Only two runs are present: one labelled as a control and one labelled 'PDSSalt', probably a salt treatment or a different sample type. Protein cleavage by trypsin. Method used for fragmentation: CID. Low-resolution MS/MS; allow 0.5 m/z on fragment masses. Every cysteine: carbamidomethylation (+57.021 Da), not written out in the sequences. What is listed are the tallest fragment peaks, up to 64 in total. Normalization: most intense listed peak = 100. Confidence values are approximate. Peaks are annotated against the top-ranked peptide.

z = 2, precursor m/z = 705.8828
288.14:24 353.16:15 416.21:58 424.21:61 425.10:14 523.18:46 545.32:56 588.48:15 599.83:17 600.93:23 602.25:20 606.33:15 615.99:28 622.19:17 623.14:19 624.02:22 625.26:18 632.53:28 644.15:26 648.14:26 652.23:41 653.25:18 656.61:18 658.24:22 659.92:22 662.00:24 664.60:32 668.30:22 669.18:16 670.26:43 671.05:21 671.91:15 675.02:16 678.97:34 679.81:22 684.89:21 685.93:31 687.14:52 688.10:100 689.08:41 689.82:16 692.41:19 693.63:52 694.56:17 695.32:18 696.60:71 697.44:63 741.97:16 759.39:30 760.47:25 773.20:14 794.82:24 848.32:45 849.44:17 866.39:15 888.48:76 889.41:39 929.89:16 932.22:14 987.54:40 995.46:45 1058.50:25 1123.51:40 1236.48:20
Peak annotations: [(288.14, "y2"), (353.16, "b4"), (416.21, "y4"), (424.21, "b5"), (425.10, "b5 isotope"), (523.18, "b6"), (545.32, "y5"), (600.93, "y12++"), (652.23, "b7"), (653.25, "b7 isotope"), (658.24, "y6"), (696.60, "parent-H2O++"), (759.39, "y7"), (866.39, "b9"), (888.48, "y8"), (889.41, "y8 isotope"), (987.54, "y9"), (995.46, "b10"), (1058.50, "y10"), (1123.51, "b12"), (1236.48, "b13")]
Match: (pyro)-QVAAAVETLEGALR - 0.99
Modifications: cyclisation to pyroglutamate on the N-terminus; Molecular formula: C61H103N17O21; Error: -0.3 ppm; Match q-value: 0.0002; Neutral mass: 1409.751 Da; Stretches of unproven order: Q1-V2, G11-A12